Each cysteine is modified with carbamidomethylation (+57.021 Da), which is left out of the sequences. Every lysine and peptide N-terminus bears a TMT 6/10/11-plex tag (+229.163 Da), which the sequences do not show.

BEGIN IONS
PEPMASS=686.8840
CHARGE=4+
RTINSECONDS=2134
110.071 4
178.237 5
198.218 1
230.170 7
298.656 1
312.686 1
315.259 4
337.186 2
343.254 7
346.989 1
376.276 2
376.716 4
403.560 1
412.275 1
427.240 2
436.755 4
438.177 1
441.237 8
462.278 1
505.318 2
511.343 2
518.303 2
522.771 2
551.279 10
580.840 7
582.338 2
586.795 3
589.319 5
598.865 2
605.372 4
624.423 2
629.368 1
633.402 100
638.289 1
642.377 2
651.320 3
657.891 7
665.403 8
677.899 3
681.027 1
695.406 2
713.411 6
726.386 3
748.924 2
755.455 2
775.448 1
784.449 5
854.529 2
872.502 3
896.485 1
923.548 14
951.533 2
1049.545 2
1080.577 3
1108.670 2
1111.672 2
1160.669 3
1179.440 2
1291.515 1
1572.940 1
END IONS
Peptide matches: {"AAPRPAPAAQPPAAAPPSAVGSPAAAPR": 0.90}
Modified residues: only the fixed ones
Formula: C119[13C]4H199N36[15N]O34
Calculated mass: 2743.5085 Da
Precursor error: -0.6 ppm
Neutral mass: 2743.507 Da
Order taken from the database: A1-Q10, P17-S18, A19-V20, G21-S22, P23-R28
What each peak is: 230.170 is whole tag; 580.840 is b10 2+; 582.338 is y6; 589.319 is y13 2+; 629.368 is b11 2+; 677.899 is b12 2+; 713.411 is b13 2+; 726.386 is y8; 748.924 is b14 2+; 775.448 is b15-H2O 2+; 784.449 is b15 2+; 872.502 is b17-H2O 2+; 896.485 is y10; 951.533 is b19-H2O 2+; 1080.577 is y12; 1160.669 is b10

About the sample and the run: The sample was sourced from Felis catus. The sample: material: kidney medulla. Proteins were cut into peptides with trypsin. Instrument used: Orbitrap Fusion Lumos.